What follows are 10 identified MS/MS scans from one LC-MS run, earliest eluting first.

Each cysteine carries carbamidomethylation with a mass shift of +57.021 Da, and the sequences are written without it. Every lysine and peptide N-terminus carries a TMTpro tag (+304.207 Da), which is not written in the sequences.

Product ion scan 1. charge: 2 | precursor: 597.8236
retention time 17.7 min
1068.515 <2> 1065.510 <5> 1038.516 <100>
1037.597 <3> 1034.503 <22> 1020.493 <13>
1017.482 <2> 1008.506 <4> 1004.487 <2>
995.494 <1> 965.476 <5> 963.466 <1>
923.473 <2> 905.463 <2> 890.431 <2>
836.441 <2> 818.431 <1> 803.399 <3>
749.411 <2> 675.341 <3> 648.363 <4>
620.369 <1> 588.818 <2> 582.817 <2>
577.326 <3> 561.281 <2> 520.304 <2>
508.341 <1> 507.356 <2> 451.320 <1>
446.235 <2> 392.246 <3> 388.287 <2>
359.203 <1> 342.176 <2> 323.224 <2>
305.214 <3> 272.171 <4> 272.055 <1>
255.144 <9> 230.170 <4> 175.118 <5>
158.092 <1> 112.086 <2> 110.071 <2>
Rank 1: SQGATSSPR
Conf.: 99%
Annotation: 112.086 immonium R-NH3 | 158.092 y1-NH3 | 175.118 y1 | 255.144 y2-NH3 | 272.171 y2 | 305.214 whole tag | 342.176 y3-NH3 | 359.203 y3 | 392.246 b1 | 446.235 y4 | 520.304 b2 | 577.326 b3 | 588.818 p-H2O++ | 620.369 a4 | 648.363 b4 | 675.341 y7 | 749.411 b5 | 803.399 y8 | 818.431 b6-H2O | 836.441 b6 | 905.463 b7-H2O | 923.473 b7

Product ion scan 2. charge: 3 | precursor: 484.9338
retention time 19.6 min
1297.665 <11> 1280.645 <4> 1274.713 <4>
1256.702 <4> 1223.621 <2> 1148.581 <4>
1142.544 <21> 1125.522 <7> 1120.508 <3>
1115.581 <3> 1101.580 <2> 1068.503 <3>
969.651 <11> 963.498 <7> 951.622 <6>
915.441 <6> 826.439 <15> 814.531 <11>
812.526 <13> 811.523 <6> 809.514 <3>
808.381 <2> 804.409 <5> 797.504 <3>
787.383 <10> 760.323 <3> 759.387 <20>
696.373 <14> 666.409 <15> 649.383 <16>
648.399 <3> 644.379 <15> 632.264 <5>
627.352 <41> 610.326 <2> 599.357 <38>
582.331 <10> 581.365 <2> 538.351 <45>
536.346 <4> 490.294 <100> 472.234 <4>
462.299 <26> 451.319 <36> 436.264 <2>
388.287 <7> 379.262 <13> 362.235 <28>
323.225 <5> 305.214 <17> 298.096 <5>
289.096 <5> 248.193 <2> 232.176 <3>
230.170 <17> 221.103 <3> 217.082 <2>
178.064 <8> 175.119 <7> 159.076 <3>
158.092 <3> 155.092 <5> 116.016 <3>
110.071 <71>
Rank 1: GQHCQSK
Conf.: 99%
Annotation: 110.071 immonium H | 289.096 int CQ | 298.096 int HC | 305.214 whole tag | 362.235 b1 | 451.319 y1 | 462.299 a2 | 490.294 b2 | 538.351 y2 | 599.357 a3 | 610.326 b3-NH3 | 627.352 b3 | 648.399 y3-H2O | 649.383 y3-NH3 | 666.409 y3 | 759.387 a4 | 787.383 b4 | 826.439 y4 | 915.441 b5 | 963.498 y5

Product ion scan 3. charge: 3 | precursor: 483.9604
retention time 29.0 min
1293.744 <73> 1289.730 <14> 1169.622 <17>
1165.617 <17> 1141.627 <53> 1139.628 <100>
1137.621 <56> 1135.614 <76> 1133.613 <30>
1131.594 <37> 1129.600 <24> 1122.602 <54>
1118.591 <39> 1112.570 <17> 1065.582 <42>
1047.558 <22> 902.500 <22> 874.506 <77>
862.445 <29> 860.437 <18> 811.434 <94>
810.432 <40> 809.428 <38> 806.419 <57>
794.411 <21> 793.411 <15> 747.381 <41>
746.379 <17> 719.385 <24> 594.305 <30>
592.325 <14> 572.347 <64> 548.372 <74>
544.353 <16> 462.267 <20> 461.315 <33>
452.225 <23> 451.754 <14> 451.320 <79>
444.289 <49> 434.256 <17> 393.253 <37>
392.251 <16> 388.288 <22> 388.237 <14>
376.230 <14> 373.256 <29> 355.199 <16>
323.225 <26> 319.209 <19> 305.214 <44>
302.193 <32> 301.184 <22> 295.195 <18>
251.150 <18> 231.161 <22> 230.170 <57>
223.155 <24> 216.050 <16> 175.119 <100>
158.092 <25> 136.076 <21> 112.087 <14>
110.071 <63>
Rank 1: RQPSEPK
Conf.: 90%
Annotation: 112.087 immonium R-NH3 | 231.161 b1++ | 305.214 whole tag | 451.320 y1 | 451.754 b5++ | 461.315 b1 | 548.372 y2 | 572.347 b2-NH3 | 874.506 a5 | 902.500 b5

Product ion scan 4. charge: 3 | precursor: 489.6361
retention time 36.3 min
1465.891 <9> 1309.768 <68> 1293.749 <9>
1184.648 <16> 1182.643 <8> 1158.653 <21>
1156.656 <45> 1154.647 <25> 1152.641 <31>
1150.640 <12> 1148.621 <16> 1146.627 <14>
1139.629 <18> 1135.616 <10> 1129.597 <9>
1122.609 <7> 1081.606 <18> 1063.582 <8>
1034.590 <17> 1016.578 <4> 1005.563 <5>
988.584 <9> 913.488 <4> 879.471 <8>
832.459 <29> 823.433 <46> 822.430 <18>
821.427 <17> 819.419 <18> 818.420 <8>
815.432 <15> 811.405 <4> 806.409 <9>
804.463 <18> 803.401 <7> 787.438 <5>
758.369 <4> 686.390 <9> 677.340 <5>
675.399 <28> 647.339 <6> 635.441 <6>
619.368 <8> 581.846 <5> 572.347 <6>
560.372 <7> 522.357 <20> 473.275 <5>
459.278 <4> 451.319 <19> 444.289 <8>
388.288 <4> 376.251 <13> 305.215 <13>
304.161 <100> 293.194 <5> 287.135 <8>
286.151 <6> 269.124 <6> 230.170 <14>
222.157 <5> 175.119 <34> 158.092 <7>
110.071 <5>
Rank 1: RQNEIAK
Conf.: 90%
Annotation: 305.215 whole tag | 451.319 y1 | 473.275 b5++ | 522.357 y2 | 572.347 b2-NH3 | 635.441 y3 | 686.390 b3-NH3 | 804.463 a4 | 815.432 b4-NH3 | 832.459 b4 | 988.584 a6 | 1016.578 b6

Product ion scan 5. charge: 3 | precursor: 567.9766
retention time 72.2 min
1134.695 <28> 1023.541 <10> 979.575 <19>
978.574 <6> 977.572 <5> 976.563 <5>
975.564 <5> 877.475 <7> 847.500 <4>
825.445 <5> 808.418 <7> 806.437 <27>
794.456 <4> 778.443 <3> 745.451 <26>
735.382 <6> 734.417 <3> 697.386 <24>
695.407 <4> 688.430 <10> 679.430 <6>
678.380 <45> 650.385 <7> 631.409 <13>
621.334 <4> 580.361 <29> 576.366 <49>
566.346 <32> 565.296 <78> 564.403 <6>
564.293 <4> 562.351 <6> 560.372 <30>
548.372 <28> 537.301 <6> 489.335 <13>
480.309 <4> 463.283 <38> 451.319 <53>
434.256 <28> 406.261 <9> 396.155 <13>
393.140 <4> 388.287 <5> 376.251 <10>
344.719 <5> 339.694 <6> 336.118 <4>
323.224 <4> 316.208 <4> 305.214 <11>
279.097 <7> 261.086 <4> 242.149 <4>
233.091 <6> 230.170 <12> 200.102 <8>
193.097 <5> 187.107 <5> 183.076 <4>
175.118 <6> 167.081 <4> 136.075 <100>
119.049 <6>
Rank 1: EMLQAQMDK
Conf.: 99%
Annotation: 305.214 whole tag | 406.261 a1 | 434.256 b1 | 451.319 y1 | 537.301 a2 | 565.296 b2 | 566.346 y2 | 650.385 a3 | 678.380 b3 | 697.386 y3 | 778.443 a4 | 806.437 b4 | 808.418 y4-NH3 | 825.445 y4 | 877.475 b5

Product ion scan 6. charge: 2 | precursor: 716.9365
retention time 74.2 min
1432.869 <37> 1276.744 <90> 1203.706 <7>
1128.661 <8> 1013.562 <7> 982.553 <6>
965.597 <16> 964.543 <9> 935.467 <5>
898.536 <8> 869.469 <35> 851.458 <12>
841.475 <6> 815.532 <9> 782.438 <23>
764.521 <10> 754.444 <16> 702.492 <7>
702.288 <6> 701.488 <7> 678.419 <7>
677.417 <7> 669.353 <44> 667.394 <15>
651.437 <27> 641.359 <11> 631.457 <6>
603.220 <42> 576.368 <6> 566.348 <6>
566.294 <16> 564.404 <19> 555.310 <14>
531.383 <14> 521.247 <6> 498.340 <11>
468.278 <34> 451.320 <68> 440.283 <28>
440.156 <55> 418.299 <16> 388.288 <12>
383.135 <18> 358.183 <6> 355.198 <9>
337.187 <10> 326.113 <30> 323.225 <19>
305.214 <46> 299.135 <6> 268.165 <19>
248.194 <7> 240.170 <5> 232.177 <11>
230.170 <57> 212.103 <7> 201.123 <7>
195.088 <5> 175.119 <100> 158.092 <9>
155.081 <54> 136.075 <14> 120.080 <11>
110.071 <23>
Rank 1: YSNLSLK
Conf.: 99%
Annotation: 136.075 immonium Y | 305.214 whole tag | 440.283 a1 | 451.320 y1 | 468.278 b1 | 555.310 b2 | 564.404 y2 | 641.359 a3 | 651.437 y3 | 669.353 b3 | 754.444 a4 | 764.521 y4 | 782.438 b4 | 841.475 a5 | 851.458 b5-H2O | 869.469 b5 | 964.543 b6-H2O | 965.597 y6 | 982.553 b6 | 1432.869 p

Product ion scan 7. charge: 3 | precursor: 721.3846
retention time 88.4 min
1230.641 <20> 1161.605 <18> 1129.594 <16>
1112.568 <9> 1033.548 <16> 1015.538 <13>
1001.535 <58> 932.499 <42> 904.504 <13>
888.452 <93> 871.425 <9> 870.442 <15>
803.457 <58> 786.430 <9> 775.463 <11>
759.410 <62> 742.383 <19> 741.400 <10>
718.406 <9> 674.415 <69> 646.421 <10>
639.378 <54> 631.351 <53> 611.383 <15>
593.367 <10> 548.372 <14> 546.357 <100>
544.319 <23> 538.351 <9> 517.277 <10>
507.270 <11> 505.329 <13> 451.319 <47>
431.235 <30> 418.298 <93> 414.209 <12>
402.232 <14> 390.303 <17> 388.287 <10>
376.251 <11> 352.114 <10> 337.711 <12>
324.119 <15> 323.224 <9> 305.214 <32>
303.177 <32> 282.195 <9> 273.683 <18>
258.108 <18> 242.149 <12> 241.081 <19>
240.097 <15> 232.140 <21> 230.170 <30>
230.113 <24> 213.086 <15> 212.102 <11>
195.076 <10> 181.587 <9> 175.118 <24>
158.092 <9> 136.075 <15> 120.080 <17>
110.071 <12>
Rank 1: LQQEETQLEQSIQAGR
Conf.: 99%
Annotation: 158.092 y1-NH3 | 175.118 y1 | 212.102 int TQ-H2O | 230.113 int TQ | 232.140 y2 | 240.097 int QE-H2O | 242.149 int QL | 258.108 int QE | 303.177 y3 | 305.214 whole tag | 390.303 a1 | 414.209 y4-NH3 | 418.298 b1 | 431.235 y4 | 544.319 y5 | 546.357 b2 | 631.351 y6 | 646.421 a3 | 674.415 b3 | 741.400 y7-H2O | 742.383 y7-NH3 | 759.410 y7 | 775.463 a4 | 786.430 b4-NH3 | 803.457 b4 | 870.442 y8-H2O | 871.425 y8-NH3 | 888.452 y8 | 904.504 a5 | 932.499 b5 | 1001.535 y9 | 1015.538 b6-H2O | 1033.548 b6 | 1112.568 y10-NH3 | 1129.594 y10 | 1161.605 b7 | 1230.641 y11

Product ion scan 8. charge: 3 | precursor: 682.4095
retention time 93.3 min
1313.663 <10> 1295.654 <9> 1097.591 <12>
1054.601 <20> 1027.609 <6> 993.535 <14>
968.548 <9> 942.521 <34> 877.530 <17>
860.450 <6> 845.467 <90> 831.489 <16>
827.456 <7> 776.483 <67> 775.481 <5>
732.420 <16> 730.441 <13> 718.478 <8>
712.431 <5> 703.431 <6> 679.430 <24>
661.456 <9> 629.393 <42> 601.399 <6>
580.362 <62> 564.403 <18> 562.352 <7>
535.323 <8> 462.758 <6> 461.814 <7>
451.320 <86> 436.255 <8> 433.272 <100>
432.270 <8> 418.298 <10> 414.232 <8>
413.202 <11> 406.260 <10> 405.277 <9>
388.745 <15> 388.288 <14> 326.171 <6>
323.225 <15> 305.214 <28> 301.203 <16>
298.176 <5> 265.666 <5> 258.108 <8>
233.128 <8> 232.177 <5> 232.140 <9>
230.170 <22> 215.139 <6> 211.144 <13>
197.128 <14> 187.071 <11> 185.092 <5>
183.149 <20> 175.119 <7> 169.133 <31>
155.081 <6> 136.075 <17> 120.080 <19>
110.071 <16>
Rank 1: QPVTDPLLTPVEK
Conf.: 99%
Annotation: 169.133 int PV-CO | 183.149 int PL-CO | 197.128 int PV | 211.144 int PL | 215.139 int LT | 298.176 int PVT | 305.214 whole tag | 326.171 int DPL | 388.745 y4++ | 405.277 a1 | 413.202 int PVTD | 433.272 b1 | 451.320 y1 | 562.352 y2-H2O | 580.362 y2 | 601.399 a3 | 629.393 b3 | 679.430 y3 | 712.431 b4-H2O | 730.441 b4 | 776.483 y4 | 827.456 b5-H2O | 845.467 b5 | 877.530 y5 | 942.521 b6

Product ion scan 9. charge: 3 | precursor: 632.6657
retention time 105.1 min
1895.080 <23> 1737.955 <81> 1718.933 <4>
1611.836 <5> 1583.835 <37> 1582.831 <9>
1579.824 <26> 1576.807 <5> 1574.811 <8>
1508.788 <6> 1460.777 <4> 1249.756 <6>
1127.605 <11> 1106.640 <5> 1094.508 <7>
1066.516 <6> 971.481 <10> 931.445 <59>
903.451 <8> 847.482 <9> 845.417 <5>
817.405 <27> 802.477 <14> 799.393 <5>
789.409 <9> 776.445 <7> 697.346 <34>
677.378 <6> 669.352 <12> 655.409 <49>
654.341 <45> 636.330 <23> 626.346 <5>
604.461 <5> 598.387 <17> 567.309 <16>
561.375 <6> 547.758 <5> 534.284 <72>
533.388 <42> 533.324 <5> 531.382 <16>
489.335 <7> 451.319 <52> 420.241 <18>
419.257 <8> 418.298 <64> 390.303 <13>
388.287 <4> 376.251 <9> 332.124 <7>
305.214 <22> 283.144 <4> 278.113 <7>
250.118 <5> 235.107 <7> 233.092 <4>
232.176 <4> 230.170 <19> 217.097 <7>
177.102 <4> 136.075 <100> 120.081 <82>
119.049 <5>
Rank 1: DFSYNYFGFK
Conf.: 99%
Annotation: 120.081 immonium F | 136.075 immonium Y | 217.097 int FS-H2O | 235.107 int FS | 250.118 int YN-CO | 278.113 int YN | 305.214 whole tag | 420.241 b1 | 451.319 y1 | 567.309 b2 | 598.387 y2 | 626.346 a3 | 636.330 b3-H2O | 654.341 b3 | 655.409 y3 | 789.409 a4 | 799.393 b4-H2O | 802.477 y4 | 817.405 b4 | 903.451 a5 | 931.445 b5 | 1066.516 a6 | 1094.508 b6

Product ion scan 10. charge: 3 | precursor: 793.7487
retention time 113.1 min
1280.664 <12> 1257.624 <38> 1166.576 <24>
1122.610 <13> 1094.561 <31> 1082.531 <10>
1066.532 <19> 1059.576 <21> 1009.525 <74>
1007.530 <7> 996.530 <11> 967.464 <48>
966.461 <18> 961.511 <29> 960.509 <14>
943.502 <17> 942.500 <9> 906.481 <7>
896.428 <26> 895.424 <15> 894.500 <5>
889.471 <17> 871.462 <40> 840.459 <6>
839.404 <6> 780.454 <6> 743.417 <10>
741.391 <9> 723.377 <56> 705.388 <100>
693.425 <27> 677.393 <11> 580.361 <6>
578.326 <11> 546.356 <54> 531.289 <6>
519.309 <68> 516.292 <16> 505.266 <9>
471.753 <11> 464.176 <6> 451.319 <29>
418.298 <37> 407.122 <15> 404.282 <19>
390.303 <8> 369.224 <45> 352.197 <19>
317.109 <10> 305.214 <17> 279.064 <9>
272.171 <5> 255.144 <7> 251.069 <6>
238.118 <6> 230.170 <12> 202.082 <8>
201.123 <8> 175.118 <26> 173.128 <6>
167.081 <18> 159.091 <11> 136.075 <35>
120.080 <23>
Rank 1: LQFSNDIYSTYNLFPPR
Conf.: 99%
Annotation: 120.080 immonium F | 136.075 immonium Y | 175.118 y1 | 255.144 y2-NH3 | 272.171 y2 | 305.214 whole tag | 317.109 int SND | 352.197 y3-NH3 | 369.224 y3 | 390.303 a1 | 418.298 b1 | 464.176 int FSND | 516.292 y4 | 546.356 b2 | 693.425 b3 | 743.417 y6 | 780.454 b4 | 894.500 b5 | 906.481 y7 | 1007.530 y8 | 1009.525 b6 | 1094.561 y9 | 1122.610 b7 | 1257.624 y10

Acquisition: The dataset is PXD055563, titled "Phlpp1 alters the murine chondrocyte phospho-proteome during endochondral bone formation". The sample analysed here came from Mus musculus. Experimental condition: material: chondrocytes; extract: total protein (unenriched); fraction: 04. Proteolysis: trypsin. Tandem mass spectra were obtained on Orbitrap Fusion Lumos.